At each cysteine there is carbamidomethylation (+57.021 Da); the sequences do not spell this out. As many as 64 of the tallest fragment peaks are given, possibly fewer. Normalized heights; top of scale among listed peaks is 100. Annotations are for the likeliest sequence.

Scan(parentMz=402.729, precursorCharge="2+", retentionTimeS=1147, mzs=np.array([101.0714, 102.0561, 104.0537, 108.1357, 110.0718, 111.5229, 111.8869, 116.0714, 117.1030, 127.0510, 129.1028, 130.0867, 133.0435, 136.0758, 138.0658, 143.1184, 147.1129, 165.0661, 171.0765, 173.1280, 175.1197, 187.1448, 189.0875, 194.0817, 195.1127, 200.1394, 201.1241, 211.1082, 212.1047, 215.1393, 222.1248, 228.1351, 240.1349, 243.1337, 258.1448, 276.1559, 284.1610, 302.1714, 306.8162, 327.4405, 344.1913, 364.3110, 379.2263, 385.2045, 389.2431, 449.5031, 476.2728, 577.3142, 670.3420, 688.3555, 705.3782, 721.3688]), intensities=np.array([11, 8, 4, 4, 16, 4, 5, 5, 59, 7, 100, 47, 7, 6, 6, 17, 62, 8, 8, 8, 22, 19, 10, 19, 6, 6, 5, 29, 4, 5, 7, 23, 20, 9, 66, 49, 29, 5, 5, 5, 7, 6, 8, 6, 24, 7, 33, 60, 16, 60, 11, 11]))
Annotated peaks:
147.1129  y1
276.1559  y2
389.2431  y3
476.2728  y4
577.3142  y5
705.3782  y6
228.1351  b2
129.1028  y1-H2O
130.0867  y1-NH3
258.1448  y2-H2O
688.3555  y6-NH3
344.1913  y6-H2O²⁺
211.1082  b2-NH3
200.1394  a2
171.0765  int TS-H2O
173.1280  int SL-CO
189.0875  int TS
201.1241  int SL
215.1393  int LE-CO
243.1337  int LE
284.1610  int TSL-H2O
302.1714  int TSL
101.0714  imm Q
102.0561  imm E
First choice: VQTSLEK
Probability: 0.99
Modifications: none; Molecular formula: C34H61N9O13; Backbone bonds with an ion: 6 of 6; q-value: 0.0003; Order taken from the database: none

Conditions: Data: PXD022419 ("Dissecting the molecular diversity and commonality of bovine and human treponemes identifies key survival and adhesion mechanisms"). Recorded for this sample: material: cell pellet. Proteolysis: trypsin. MS instrument: Q Exactive.